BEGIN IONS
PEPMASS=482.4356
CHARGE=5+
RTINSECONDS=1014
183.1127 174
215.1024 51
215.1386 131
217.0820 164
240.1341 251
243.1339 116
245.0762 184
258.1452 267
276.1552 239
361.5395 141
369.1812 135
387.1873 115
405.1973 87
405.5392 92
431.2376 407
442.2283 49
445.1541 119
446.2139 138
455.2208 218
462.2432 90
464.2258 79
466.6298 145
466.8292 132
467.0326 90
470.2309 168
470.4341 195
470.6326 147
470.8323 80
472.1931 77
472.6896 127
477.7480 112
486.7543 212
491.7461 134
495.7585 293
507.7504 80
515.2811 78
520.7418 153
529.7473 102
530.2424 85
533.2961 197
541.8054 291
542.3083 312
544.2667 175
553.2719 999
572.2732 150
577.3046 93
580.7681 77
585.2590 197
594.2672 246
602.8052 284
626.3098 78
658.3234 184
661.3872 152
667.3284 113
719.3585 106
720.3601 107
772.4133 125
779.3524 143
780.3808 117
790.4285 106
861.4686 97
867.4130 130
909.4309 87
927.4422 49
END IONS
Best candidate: (carb)-EKKEEEKMEVDEAEKKEEK
Probability: 99%
Calculated monoisotopic mass: 2407.1425 Da | Explained intensity: 51% | Backbone bonds with an ion: 10 of 18 | Protein match: 26S proteasome non-ATPase regulatory subunit 1 (PSMD1, Q99460) | Neutral mass: 2407.142 Da
What each peak is:
| m/z | ion |
|---|---|
| 215.1024 | internal VD |
| 217.0820 | internal DE-CO |
| 245.0762 | internal DE |
| 258.1452 | y_2-H2O |
| 276.1552 | y_2 |
| 369.1812 | y_9³⁺ |
| 387.1873 | y_3-H2O |
| 405.1973 | y_3 |
| 431.2376 | y_7²⁺ |
| 445.1541 | internal DEAE |
| 464.2258 | b_7-NH3²⁺ |
| 486.7543 | y_8-H2O²⁺ |
| 495.7585 | y_8²⁺ |
| 515.2811 | y_4-H2O |
| 529.7473 | b_8-NH3²⁺ |
| 533.2961 | y_4 |
| 544.2667 | y_9-H2O²⁺ |
| 553.2719 | y_9²⁺ |
| 594.2672 | b_9-NH3²⁺ |
| 602.8052 | y_10²⁺ |
| 658.3234 | y_11-H2O²⁺ |
| 661.3872 | y_5 |
| 667.3284 | y_11²⁺ |
| 772.4133 | y_6-H2O |
| 790.4285 | y_6 |
| 861.4686 | y_7 |
| 927.4422 | b_7-NH3 |

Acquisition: Material from Homo sapiens was analysed. Digest: trypsin. Peptide fragmentation: HCD.